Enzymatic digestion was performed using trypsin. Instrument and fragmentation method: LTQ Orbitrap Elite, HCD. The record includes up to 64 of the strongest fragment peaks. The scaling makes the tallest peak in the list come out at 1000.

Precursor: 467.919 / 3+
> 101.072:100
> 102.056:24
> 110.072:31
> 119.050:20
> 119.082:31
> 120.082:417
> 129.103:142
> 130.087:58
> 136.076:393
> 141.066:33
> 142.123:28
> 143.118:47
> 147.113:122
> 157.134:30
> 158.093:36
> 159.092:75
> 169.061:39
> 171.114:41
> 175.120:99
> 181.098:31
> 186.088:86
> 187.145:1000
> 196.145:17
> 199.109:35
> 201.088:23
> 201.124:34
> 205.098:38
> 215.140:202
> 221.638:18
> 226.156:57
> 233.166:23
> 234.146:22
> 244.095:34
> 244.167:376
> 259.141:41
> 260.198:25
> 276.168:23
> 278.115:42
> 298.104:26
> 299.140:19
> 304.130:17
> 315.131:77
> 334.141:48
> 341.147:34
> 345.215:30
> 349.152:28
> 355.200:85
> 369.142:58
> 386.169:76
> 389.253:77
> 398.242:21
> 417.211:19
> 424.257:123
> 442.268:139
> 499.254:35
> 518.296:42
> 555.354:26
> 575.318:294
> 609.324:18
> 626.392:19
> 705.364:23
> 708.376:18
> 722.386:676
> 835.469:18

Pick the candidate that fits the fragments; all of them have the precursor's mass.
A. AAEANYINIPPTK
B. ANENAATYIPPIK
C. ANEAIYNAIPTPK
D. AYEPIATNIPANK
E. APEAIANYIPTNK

Option C. Count of matched b and y ions: 5 for A, 4 for B, 11 for C, 1 for D and 1 for E.

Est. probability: 99%
Fragment assignments: 102.056 is imm(E) | 129.103 is y1-H2O | 130.087 is y1-NH3 | 136.076 is imm(Y) | 147.113 is y1 | 158.093 is a2 | 169.061 is b2-NH3 | 186.088 is b2 | 221.638 is y4++ | 226.156 is y2-H2O | 244.167 is y2 | 298.104 is b3-NH3 | 315.131 is b3 | 345.215 is y3 | 349.152 is internal YNA | 369.142 is b4-NH3 | 386.169 is b4 | 424.257 is y4-H2O | 442.268 is y4 | 499.254 is b5 | 555.354 is y5 | 626.392 is y6
Likely also present: TLFGEITR (2+), giving 175.120 is y1 | 215.140 is b2 | 276.168 is y2 | 389.253 is y3 | 518.296 is y4 | 575.318 is y5 | 722.386 is y6 | 835.469 is y7